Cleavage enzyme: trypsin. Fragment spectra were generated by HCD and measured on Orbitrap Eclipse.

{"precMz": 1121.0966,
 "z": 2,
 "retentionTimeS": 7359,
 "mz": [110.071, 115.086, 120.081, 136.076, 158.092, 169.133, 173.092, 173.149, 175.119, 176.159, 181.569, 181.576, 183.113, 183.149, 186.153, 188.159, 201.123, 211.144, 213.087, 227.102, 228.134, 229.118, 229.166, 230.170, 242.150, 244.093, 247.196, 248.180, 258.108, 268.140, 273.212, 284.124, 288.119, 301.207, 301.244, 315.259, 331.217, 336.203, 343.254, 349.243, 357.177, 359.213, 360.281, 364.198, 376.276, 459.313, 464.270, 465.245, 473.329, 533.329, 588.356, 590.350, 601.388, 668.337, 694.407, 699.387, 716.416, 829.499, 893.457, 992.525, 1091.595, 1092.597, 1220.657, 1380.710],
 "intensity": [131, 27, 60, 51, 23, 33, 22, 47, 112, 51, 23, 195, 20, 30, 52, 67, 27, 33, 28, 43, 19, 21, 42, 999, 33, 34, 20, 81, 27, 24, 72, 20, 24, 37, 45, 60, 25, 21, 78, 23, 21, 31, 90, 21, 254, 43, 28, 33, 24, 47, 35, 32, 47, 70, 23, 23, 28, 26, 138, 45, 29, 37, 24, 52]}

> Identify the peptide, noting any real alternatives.
(tmt)-LW(kyn)GTSDVVQEIQEM(ox)K(tmt)
How sure: probable

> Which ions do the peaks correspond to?
230.170 = whole tag, 376.276 = y1, 893.457 = b6, 343.254 = b1, 315.259 = a1, 533.329 = b2, 992.525 = b7, 459.313 = y2-CH4SO, 1092.597 = b8 iso1, 588.356 = y3-CH4SO, 590.350 = b3, 1091.595 = b8, 716.416 = y4-CH4SO, 829.499 = y5-CH4SO